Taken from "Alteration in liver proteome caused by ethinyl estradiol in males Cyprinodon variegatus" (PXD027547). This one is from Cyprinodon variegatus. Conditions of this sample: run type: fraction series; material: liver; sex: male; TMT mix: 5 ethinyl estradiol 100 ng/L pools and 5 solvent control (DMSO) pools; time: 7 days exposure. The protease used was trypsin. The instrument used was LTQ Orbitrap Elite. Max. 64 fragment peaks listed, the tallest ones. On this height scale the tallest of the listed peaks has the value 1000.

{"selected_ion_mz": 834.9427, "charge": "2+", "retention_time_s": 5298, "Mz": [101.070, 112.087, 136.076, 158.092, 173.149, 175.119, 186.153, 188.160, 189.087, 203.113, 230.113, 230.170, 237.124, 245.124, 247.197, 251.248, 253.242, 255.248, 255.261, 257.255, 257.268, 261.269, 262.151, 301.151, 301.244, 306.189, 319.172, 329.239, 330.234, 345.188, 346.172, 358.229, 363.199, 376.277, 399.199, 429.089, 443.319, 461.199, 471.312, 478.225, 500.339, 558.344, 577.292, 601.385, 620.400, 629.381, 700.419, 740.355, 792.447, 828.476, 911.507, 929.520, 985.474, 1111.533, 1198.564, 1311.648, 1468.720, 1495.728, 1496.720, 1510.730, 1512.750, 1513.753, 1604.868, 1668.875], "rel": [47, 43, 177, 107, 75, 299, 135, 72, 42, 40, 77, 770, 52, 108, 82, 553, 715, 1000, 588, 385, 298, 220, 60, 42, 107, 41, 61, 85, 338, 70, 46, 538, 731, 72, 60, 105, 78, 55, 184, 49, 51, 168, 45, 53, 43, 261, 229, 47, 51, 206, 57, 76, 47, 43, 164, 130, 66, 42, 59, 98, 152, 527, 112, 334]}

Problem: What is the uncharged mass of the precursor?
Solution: 1667.871 Da; that is (m/z − 1.00728) times 2.

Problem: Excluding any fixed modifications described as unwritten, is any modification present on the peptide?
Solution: Yes. What should be reported: a TMT 6/10/11-plex tag on the N-terminus.

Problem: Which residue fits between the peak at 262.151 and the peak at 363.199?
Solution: Delta = 101.048; match: threonine (T) (residue mass 101.048).

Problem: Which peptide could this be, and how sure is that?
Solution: [+229.1629]-QLSAAQTYVDTSR, very strong

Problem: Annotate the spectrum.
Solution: 230.170 -> cleaved tag; 363.199 -> y3; 358.229 -> b1; 330.234 -> a1; 1668.875 -> prec; 175.119 -> y1; 629.381 -> b4; 700.419 -> b5; 828.476 -> b6; 471.312 -> b2; 136.076 -> immonium Y; 558.344 -> b3; 1198.564 -> y11; 1311.648 -> y12; 245.124 -> y2-NH3; 158.092 -> y1-NH3; 443.319 -> a2; 230.113 -> internal SAA; 929.520 -> b7; 345.188 -> y3-H2O; 262.151 -> y2; 911.507 -> b7-H2O; 461.199 -> y4-NH3; 601.385 -> a4; 478.225 -> y4; 101.070 -> immonium Q; 740.355 -> y6; 346.172 -> y3-NH3; 577.292 -> y5; 112.087 -> immonium R-NH3; 1111.533 -> y10; 301.151 -> internal AQT